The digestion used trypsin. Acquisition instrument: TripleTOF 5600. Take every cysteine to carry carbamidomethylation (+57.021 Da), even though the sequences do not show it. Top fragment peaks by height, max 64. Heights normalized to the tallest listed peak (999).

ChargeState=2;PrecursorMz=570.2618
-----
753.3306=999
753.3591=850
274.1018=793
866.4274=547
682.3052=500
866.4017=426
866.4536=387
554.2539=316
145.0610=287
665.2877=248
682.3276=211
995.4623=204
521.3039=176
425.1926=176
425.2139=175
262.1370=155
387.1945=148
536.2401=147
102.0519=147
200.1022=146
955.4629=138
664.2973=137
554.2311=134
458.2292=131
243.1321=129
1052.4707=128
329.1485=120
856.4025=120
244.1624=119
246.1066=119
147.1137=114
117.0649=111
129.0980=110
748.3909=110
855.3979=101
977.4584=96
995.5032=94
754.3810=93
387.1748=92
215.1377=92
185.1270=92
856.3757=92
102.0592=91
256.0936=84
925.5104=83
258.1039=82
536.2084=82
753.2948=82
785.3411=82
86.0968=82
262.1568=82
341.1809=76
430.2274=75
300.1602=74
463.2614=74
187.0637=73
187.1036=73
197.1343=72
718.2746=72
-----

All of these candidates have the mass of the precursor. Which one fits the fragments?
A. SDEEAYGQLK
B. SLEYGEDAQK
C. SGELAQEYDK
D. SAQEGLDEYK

The answer is C, SGELAQEYDK. In terms of matched b and y ions, the counts are 2 for A, 2 for B, 12 for C and 3 for D.

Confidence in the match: confident, 99%
Assigned peaks: immonium L/I at 86.0968; a2 at 117.0649; b2 at 145.0610; y1 at 147.1137; internal LA at 185.1270; internal AQ at 200.1022; internal EL-CO at 215.1377; internal EL at 243.1321; a3 at 246.1066; b3-H2O at 256.0936; y2 at 262.1370; b3 at 274.1018; internal AQE at 329.1485; b4 at 387.1945; a5 at 430.2274; b5 at 458.2292; y4-H2O at 536.2401; y4 at 554.2539; y5-H2O at 664.2973; y5-NH3 at 665.2877; y5 at 682.3052; y6 at 753.3306; y7 at 866.4274; y8-H2O at 977.4584; y8 at 995.4623; y9 at 1052.4707